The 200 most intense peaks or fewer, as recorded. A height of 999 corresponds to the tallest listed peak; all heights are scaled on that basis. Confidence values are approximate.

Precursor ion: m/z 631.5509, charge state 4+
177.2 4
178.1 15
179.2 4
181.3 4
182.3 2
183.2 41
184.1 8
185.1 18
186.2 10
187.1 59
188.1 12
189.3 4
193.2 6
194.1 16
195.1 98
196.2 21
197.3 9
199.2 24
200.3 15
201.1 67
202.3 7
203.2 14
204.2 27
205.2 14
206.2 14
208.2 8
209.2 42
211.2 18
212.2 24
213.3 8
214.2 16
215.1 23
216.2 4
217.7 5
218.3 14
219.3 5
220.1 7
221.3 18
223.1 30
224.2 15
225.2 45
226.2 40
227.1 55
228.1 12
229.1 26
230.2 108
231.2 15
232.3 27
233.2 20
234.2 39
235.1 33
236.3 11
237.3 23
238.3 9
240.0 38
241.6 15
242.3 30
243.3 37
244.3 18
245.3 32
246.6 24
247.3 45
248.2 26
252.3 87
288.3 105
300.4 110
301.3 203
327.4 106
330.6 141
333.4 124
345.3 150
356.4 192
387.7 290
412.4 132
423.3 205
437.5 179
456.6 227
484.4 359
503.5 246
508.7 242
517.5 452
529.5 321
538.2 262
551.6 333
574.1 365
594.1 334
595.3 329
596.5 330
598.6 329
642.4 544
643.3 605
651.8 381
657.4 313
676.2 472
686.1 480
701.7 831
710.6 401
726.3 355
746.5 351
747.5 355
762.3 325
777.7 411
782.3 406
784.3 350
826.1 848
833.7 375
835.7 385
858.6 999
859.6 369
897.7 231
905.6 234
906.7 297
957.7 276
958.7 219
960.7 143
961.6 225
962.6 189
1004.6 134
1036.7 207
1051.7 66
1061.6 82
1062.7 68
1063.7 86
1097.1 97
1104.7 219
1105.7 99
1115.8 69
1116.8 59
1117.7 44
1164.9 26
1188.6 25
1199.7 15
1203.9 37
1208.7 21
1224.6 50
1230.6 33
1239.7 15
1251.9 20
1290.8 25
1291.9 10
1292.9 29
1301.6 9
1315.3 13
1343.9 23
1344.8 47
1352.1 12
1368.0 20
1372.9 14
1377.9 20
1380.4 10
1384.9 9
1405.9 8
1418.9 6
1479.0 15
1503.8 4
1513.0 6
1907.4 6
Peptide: GHLTHNNVC(cam)LSSVFVSEDGHWK - 0.99
Modified residues: carbamidomethylation on C9 | Molecular formula: C110H163N33O34S | Calculated monoisotopic mass: 2522.1761 Da | Precursor error: -0.6 ppm | Backbone bonds with an ion: 11 of 21 | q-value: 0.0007 | Protein: Protein-associating with the carboxyl-terminal domain of ezrin (SCYL3, Q8IZE3) | Protein positions: 118-139 | Order taken from the database: G1-H2, L3-N6, S11-V13, S16-E17, D18-H20, W21-K22
Annotation: {"333.4": "y2", "642.4": "y5", "858.6": "y7", "957.7": "y8", "1104.7": "y9", "826.1": "y14(2+)", "195.1": "b2", "330.6": "b6(2+)", "387.7": "b7(2+)", "437.5": "b8(2+)", "517.5": "b9(2+)", "574.1": "b10(2+)", "710.6": "b13(2+)", "784.3": "b14(2+)", "833.7": "b15(2+)", "1224.6": "y21-H2O(2+)", "643.3": "b6-NH3", "651.8": "b12-H2O(2+)", "859.6": "y7 13C", "1105.7": "y9 13C"}

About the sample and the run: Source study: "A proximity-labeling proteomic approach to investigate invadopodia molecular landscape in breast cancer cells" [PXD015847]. The material is from Homo sapiens. Recorded for this sample: strain: MDA-MB-231; material: cells; extract: avidin pulldown of biotinylated proteins. The digest was prepared with trypsin. Instrument | LTQ Orbitrap Velos. The fragment scans are low resolution (about ±0.5 m/z).